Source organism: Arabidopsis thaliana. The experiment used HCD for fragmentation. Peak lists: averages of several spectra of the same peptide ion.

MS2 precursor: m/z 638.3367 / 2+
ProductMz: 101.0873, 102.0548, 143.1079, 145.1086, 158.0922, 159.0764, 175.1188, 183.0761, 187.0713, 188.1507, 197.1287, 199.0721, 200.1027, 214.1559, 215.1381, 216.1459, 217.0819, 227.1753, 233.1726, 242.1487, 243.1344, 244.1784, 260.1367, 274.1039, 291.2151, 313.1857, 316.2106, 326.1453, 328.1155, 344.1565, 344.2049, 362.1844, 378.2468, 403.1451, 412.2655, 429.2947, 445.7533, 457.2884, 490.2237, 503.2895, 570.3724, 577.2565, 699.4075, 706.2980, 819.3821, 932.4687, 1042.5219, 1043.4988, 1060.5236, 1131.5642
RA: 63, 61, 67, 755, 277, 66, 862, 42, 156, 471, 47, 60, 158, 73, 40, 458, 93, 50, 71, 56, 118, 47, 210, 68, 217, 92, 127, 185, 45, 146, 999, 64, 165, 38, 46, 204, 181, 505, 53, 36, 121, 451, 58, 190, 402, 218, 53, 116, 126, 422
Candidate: (+144.10)-AQILESEGER
Assignment confidence: almost certain, 99%
PTMs: an iTRAQ 4-plex tag on the N-terminus; Elemental formula: C50[13C]3H90N15[15N]O20; Calculated mass: 1274.6588 Da; Bond coverage: 7 of 9; Order not shown by the fragments: E7-E9
Labelled peaks: 102.05 -> imm E, 145.11 -> cleaved tag, 158.09 -> y(1)-NH3+, 159.08 -> internal EG-CO, 175.12 -> y(1)+, 187.07 -> internal EG, 188.15 -> a(1)+, 199.07 -> internal ES-H2O, 214.16 -> internal QI-CO, 215.14 -> internal LE-CO, 216.15 -> b(1)+, 217.08 -> internal ES, 227.18 -> internal IL, 242.15 -> internal QI, 243.13 -> internal LE, 274.10 -> internal SEG, 316.21 -> a(2)+, 344.16 -> y(3)-NH3+, 344.20 -> b(2)+, 403.15 -> internal ESEG, 429.29 -> a(3)+, 457.29 -> b(3)+, 490.22 -> y(4)+, 570.37 -> b(4)+, 577.26 -> y(5)+, 699.41 -> b(5)+, 706.30 -> y(6)+, 819.38 -> y(7)+, 932.47 -> y(8)+, 1042.52 -> y(9)-H2O+, 1043.50 -> y(9)-NH3+, 1060.52 -> y(9)+